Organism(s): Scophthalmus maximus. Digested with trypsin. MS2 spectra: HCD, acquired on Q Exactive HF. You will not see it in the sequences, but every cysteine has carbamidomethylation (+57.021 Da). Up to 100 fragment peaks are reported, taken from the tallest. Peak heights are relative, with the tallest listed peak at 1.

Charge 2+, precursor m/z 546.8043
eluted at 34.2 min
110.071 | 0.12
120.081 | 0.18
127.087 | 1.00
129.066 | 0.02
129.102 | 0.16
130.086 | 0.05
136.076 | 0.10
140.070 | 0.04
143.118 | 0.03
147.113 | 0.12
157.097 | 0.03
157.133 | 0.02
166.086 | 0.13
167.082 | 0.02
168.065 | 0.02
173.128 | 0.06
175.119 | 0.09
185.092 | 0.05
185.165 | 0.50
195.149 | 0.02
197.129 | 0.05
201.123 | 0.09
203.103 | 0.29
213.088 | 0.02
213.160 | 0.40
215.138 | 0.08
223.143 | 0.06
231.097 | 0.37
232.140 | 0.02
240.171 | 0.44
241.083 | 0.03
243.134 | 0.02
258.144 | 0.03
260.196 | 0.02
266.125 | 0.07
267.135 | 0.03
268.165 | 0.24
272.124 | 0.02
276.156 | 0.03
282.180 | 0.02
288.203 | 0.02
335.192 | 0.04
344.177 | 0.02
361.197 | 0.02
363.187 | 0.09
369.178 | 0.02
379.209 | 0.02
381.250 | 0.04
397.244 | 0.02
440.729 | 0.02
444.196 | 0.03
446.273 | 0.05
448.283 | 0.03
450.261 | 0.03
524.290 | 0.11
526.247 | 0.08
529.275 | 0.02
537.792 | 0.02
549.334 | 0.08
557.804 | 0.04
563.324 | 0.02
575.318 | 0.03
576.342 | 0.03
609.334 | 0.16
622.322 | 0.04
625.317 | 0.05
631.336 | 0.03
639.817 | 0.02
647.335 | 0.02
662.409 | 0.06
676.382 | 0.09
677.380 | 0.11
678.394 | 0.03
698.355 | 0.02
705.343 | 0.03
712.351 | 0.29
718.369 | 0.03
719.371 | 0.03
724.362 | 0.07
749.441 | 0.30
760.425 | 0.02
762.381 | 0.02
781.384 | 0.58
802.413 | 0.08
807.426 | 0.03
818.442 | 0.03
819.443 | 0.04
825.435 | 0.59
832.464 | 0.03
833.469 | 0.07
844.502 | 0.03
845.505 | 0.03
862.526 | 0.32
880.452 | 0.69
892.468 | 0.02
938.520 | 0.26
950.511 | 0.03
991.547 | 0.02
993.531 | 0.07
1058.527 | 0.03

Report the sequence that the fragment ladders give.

With a charge of 2+, the precursor at m/z 546.8043 amounts to 1091.594 Da as a neutral molecule.

In the y series, reading runs from the C-terminus and begins at water plus a proton (19.018):
y1 175.119: +156.101 = R
y2 232.140: +57.021 = G
y4 446.273: +214.133 = maybe L/I + T; order not shown
y5 609.334: +163.061 = Y
y6 724.362: +115.028 = D
y7 781.384: +57.022 = G
y8 880.452: +99.068 = V
y9 993.531: +113.079 = L/I
MH+ exceeds the last y ion by 99.07, corresponding to V

The b ladder begins at 1.007 (a proton) and is read from the N-terminus:
b2 213.160: +212.153 = maybe L/I + V; order not shown
b? 647.335: +434.175 = residues not identified by this step

Putting the steps together: VLVGDY{214.133}GR. This is not a full sequence. Read L as L or I.

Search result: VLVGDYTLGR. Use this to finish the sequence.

The gap of 214.133 is TL, calculated 214.132.
The peptide's calculated mass is 1091.598 Da.

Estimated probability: 99%
What each peak is: y8 at 880.452 | y7 at 781.384 | a2 at 185.165 | b2 at 213.160 | y5 at 609.334 | immonium Y at 136.076 | y1 at 175.119 | y9 at 993.531 | y6 at 724.362 | y4 at 446.273 | b6 at 647.335 | y2 at 232.140 | y8++ at 440.729 | b2-H2O at 195.149 | int(VGD) at 272.124
Likely co-fragmented peptide: TEISLTLTSK (2+, m/z 546.81): y1 at 147.113 | b2 at 231.097 | y3 at 335.192 | y6 at 662.409 | y7 at 749.441 | y8 at 862.526